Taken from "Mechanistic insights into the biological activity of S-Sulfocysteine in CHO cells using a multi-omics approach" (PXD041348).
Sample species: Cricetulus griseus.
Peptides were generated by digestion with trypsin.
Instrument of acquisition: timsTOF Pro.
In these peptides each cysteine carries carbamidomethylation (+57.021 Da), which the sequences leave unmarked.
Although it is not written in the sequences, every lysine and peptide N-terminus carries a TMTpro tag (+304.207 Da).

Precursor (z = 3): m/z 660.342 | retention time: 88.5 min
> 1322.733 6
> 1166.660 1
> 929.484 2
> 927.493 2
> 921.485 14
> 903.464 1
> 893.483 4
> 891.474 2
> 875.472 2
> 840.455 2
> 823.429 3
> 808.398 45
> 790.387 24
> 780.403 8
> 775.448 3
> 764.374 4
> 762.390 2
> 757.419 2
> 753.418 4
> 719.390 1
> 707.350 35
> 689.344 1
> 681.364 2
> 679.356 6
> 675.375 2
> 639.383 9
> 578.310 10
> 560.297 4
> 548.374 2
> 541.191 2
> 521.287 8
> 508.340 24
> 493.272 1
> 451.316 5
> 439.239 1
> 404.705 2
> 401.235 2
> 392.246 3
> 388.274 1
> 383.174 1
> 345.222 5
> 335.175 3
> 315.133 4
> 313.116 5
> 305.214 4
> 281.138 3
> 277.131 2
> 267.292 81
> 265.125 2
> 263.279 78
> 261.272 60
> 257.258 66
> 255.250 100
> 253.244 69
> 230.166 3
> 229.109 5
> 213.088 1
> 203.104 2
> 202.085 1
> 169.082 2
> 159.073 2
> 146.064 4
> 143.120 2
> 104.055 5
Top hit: SEGETIMSSNMGK (99%)
Modifications: only the fixed ones
Calculated mass: 1977.9997 Da
Share of listed intensity explained: 29%
Backbone bonds with an ion: 12 of 12
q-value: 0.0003
Precursor neutral mass: 1978.004 Da
Order not fixed by the main ion series: none
Ions assigned: {"451.32": "y1", "508.34": "y2", "639.38": "y3", "753.42": "y4", "840.46": "y5", "927.49": "y6", "392.25": "b1", "521.29": "b2", "578.31": "b3", "707.35": "b4", "808.40": "b5", "921.49": "b6", "823.43": "y5-NH3", "560.30": "b3-H2O", "689.34": "b4-H2O", "790.39": "b5-H2O", "903.46": "b6-H2O", "679.36": "a4", "780.40": "a5", "893.48": "a6", "104.06": "immonium M", "305.21": "tag ion"}